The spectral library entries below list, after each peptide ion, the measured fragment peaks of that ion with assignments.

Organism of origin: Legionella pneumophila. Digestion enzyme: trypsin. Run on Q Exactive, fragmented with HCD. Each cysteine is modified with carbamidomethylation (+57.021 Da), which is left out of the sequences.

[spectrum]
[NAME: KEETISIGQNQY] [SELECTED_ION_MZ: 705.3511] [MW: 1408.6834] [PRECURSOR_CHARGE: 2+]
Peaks
601.320 | 100.0 = b5
243.109 | 86.4 = int. QN
801.436 | 84.5 = b7
292.129 | 48.9 = y2-H2O
407.157 | 48.0 = y3-NH3
583.310 | 47.7 = b5-H2O
186.088 | 45.8 = int. GQ
293.113 | 43.2 = y2-NH3
986.517 | 42.7 = b9
136.076 | 40.9 = immonium Y
783.426 | 40.7 = b7-H2O
424.183 | 40.7 = y3
129.103 | 39.5
389.146 | 36.0
688.352 | 34.8 = b6
428.190 | 33.4 = int. GQNQ
670.342 | 31.7 = b6-H2O
411.163 | 30.1
573.325 | 29.8 = a5
592.237 | 29.4 = y5-NH3
182.082 | 29.0 = y1
258.145 | 28.5 = b2
387.188 | 28.1 = b3
228.135 | 28.0
300.131 | 27.9 = int. GQN
101.072 | 27.5 = immonium Q
226.083 | 27.4
310.140 | 27.3 = y2
132.077 | 25.8
240.135 | 25.0 = b2-H2O
1100.560 | 20.7 = b10
283.104 | 20.6
317.157 | 19.4
773.441 | 18.8 = a7
609.264 | 18.2 = y5
394.136 | 17.7
201.124 | 17.3 = int. IS
358.161 | 16.8
110.072 | 16.4
488.236 | 16.2 = b4
Match confidence: 99%

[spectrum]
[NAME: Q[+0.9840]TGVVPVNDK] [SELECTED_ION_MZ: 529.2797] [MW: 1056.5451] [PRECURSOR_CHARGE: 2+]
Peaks
572.304 | 100.0 = y5
341.182 | 46.0
671.372 | 38.5 = y6
129.102 | 31.2 = y1-H2O
369.177 | 29.3 = b4-H2O
376.182 | 16.1 = y3
143.118 | 15.2
827.462 | 14.8 = y8
817.405 | 12.5
185.092 | 10.8
426.198 | 10.3 = int. PVND
157.134 | 9.7
203.103 | 8.8 = a2
213.087 | 8.6 = b2-H2O
180.102 | 8.4
140.071 | 8.0
740.379 | 7.2
195.076 | 7.1
197.128 | 6.4 = int. VP
311.171 | 6.3 = int. PVN
288.119 | 5.9 = b3
231.098 | 5.7 = b2
872.431 | 5.5
387.187 | 5.4 = b4
147.113 | 5.2 = y1
169.134 | 5.0 = int. VP-CO
171.113 | 4.8
102.055 | 4.8 = a1
270.108 | 4.8 = b3-H2O
185.128 | 4.8
359.192 | 4.6 = a4
244.166 | 4.3
660.320 | 4.2
175.119 | 4.1
743.388 | 4.0
173.128 | 3.9
258.145 | 3.8 = int. TGV
158.081 | 3.8
440.250 | 3.7
110.072 | 3.7
Match confidence: 99%

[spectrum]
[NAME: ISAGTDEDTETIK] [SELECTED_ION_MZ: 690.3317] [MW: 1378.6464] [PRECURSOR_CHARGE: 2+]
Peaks
1108.500 | 100.0 = y10
1179.537 | 87.2 = y11
183.113 | 82.2 = b2-H2O
950.431 | 82.1 = y8
173.128 | 78.5 = a2
1266.569 | 76.0 = y12
201.123 | 74.1 = b2
835.404 | 54.1 = y7
254.150 | 46.8 = b3-H2O
1051.479 | 43.9 = y9
591.335 | 39.9 = y5
706.362 | 38.1 = y6
159.076 | 35.2 = int. SA
131.082 | 31.4 = int. SA-CO
147.113 | 30.4 = y1
361.244 | 23.4 = y3
1090.489 | 19.1 = y10-H2O
545.748 | 19.0 = y10-H2O^2
581.267 | 18.9 = y11-H2O^2
1161.527 | 17.6 = y11-H2O
1248.558 | 16.1 = y12-H2O
299.135 | 14.6
217.082 | 12.5 = int. TD
302.361 | 11.5
216.098 | 11.4 = int. SAG
490.287 | 11.2 = y4
260.197 | 10.8 = y2
213.918 | 10.8
624.783 | 9.8 = y12-H2O^2
209.128 | 9.1
317.146 | 9.1 = int. SAGT
130.086 | 9.0 = y1-NH3
902.338 | 8.6
230.114 | 8.5 = int. AGT
129.102 | 8.1 = y1-H2O
817.394 | 7.5 = y7-H2O
329.181 | 7.2 = b4
129.066 | 7.2 = int. AG
412.219 | 6.9 = b5-H2O
944.386 | 6.1
Match confidence: 99%

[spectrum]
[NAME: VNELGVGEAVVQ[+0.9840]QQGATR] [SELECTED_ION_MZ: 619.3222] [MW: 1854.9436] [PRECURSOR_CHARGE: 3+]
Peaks
789.385 | 100.0 = y7
888.453 | 96.2 = y8
404.225 | 68.0 = y4
660.342 | 64.6 = y6
532.284 | 41.6 = y5
283.129 | 36.5
258.108 | 35.2 = int. Q[+0.9840]Q
343.161 | 33.5 = b3
214.119 | 32.2 = b2
869.437 | 30.4 = b9
357.177 | 28.0 = int. NEL
182.081 | 26.2
201.123 | 22.0 = int. VQ[+0.9840]-CO
136.076 | 21.0
263.139 | 21.0
175.119 | 20.1 = y1
229.118 | 19.6 = int. VQ[+0.9840]
798.399 | 19.2 = b8
955.565 | 18.0
276.166 | 16.7 = y2
456.245 | 16.5 = b4
513.267 | 15.8 = b5
856.496 | 15.8
183.149 | 15.5
643.315 | 15.4 = y6-NH3
855.495 | 14.6
987.522 | 14.3 = y9
240.098 | 14.2
612.334 | 14.1 = b6
771.373 | 13.9 = y7-H2O
187.071 | 13.5 = int. GE
347.203 | 13.4 = y3
102.055 | 13.4 = immonium E
110.072 | 13.3
130.086 | 13.3
212.882 | 13.0
120.081 | 12.7
954.563 | 12.7
968.504 | 12.4 = b10
129.102 | 12.0
Match confidence: 99%